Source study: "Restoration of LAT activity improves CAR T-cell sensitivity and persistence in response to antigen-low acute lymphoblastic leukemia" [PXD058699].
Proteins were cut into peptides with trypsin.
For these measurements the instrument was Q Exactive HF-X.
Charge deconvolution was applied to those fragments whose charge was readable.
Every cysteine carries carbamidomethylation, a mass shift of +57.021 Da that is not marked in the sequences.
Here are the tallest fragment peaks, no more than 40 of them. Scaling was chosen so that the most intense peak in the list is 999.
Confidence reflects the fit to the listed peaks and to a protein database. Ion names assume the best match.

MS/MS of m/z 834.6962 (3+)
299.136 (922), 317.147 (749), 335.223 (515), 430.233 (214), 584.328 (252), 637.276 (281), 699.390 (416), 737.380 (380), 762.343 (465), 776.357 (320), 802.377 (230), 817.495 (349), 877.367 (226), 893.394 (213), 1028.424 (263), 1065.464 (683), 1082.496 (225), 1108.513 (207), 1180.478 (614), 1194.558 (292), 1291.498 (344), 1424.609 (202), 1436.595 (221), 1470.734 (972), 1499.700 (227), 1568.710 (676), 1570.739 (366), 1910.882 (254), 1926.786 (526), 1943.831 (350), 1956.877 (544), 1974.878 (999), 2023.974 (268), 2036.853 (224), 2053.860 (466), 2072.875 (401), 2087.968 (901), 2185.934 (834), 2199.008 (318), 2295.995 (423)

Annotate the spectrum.
y3 at 335.223 | y6 at 762.343 | y7 at 877.367 | y9 at 1065.464 | y10 at 1180.478 | y13 at 1436.595 | y17 at 1943.831 | y18 at 2072.875 | y19 at 2185.934 | b3 at 317.147 | b4 at 430.233 | b11 at 1194.558 | y10-98 at 1082.496 | y11-17 at 1291.498 | y15-98^2 at 802.377 | y17-17 at 1926.786 | y18-98 at 1974.878 | y18-17^2 at 1028.424 | y19-98 at 2087.968 | y20-18 at 2295.995 | y20-98^2 at 1108.513 | b3-18 at 299.136

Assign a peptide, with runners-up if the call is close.
STQIENQHQGAQDTSDLM(ox)S(ph)PSK(+4) (very high, 98%)

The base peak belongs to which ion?
m/z 1974.878 is labelled y18-98, which refers to the last 18 residues (ENQHQGAQDTSDLMSPSK), charge 1+ after loss of phosphoric acid.